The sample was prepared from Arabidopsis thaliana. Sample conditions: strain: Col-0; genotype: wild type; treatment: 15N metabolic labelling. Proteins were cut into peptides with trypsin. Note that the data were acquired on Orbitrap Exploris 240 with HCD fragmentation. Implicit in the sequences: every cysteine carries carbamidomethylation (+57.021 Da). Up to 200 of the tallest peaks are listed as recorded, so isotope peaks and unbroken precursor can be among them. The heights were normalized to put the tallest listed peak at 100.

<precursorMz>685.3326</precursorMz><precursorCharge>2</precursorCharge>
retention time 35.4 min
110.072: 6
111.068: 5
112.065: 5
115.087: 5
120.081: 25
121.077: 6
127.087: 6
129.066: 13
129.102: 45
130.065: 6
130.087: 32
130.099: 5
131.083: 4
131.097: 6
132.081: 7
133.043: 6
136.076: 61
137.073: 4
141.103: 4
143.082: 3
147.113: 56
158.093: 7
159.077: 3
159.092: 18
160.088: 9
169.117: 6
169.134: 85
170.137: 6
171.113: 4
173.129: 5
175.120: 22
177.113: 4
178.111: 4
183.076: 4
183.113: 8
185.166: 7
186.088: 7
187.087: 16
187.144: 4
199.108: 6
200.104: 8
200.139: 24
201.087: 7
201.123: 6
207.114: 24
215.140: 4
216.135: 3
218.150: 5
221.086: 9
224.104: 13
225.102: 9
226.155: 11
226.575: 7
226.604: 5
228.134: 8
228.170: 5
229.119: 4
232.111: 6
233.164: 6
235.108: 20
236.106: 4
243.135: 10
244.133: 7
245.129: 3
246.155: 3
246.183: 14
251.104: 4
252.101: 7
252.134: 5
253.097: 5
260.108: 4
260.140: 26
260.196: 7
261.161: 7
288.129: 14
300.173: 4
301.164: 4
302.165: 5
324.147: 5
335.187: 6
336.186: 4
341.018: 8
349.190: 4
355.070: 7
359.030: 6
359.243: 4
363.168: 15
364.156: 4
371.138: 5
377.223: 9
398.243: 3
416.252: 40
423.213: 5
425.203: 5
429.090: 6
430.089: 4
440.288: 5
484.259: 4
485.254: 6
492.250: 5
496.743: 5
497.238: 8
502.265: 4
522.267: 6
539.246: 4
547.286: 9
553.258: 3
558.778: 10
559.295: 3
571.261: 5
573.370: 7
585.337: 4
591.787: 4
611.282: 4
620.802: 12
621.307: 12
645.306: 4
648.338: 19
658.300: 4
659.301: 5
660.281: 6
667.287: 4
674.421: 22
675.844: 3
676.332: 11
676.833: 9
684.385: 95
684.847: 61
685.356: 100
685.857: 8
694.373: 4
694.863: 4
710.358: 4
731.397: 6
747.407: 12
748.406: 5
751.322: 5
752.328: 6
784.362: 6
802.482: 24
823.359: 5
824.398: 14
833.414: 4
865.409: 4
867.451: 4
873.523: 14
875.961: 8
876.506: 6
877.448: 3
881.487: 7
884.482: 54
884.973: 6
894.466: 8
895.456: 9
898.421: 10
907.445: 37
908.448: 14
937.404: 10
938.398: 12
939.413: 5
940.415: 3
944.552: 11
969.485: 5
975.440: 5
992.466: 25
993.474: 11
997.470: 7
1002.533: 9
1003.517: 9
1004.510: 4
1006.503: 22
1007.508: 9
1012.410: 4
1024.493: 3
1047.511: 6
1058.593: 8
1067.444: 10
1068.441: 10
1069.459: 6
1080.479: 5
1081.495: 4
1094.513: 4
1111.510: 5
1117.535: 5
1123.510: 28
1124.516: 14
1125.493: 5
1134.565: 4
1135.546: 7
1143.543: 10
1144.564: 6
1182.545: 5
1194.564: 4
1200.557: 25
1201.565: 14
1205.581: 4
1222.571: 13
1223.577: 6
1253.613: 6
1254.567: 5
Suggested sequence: YAQVCVTMPTAK via the M+1 peak
Conf.: 0.65
Also possible: YAQ[Deamidated]VCVTMPTAK (0.25)
The 1 Da shift has two readings: isotope or deamidation.
Measured neutral mass: 1368.651 Da (M+1 peak)
What each peak is (first sequence):
147.113 → y1
218.150 → y2
416.252 → y4
547.286 → y5
648.338 → y6
747.407 → y7
907.445 → y8
1006.503 → y9
1134.565 → y10
1205.581 → y11
235.108 → b2
363.168 → b3
1222.571 → b11
129.102 → y1-H2O
130.087 → y1-NH3
200.139 → y2-H2O
201.123 → y2-NH3
398.243 → y4-H2O
1117.535 → y10-NH3
558.778 → y10-H2O++
207.114 → a2
1194.564 → a11
675.844 → precursor-H2O++
676.332 → precursor-NH3++
133.043 → imm. C(cam)
136.076 → imm. Y
676.833 → precursor-NH3++ isotope
748.406 → y7 isotope
908.448 → y8 isotope
1007.508 → y9 isotope
1223.577 → b11 isotope